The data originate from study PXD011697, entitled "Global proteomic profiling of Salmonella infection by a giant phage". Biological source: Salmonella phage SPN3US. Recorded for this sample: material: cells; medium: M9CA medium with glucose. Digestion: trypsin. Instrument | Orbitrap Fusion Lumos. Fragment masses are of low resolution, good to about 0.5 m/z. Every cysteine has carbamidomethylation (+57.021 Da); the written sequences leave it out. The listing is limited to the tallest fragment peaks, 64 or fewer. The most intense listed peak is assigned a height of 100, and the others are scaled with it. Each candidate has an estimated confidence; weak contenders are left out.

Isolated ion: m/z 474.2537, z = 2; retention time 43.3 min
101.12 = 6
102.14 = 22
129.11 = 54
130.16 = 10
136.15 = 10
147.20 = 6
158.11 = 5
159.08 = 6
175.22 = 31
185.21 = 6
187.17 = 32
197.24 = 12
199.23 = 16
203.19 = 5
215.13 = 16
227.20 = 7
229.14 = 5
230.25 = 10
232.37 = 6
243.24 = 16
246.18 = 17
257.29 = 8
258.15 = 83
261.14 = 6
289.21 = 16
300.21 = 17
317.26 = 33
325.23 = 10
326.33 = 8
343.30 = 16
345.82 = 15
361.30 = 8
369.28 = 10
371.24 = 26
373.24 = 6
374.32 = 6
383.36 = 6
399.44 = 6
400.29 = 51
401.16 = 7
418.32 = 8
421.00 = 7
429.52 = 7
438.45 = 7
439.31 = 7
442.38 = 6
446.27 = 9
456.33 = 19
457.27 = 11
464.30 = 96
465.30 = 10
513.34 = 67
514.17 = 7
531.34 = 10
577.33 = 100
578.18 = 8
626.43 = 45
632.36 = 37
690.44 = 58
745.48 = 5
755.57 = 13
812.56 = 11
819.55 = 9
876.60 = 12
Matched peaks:
101.12  a2
129.11  b2
158.11  y1-NH3
175.22  y1
229.14  y2-NH3
230.25  a3
246.18  y2
258.15  b3
289.21  y5++
300.21  y3-NH3
317.26  y3
345.82  y6++
371.24  b4
446.27  y4-H2O
456.33  a5
464.30  y4
577.33  y5
578.18  y5 M+1
690.44  y6
745.48  a8
819.55  y7
876.60  y8
Peptide call: AGELIM[Oxidation]AAR
Confidence: 99%
Competing matches: none in contention
Mods: oxidation on M6; Elemental formula: C39H70N12O13S; Monoisotopic mass: 946.4906 Da; Precursor error: +2.4 ppm; Intensity explained: 53%; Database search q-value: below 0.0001; Stretches of unproven order: none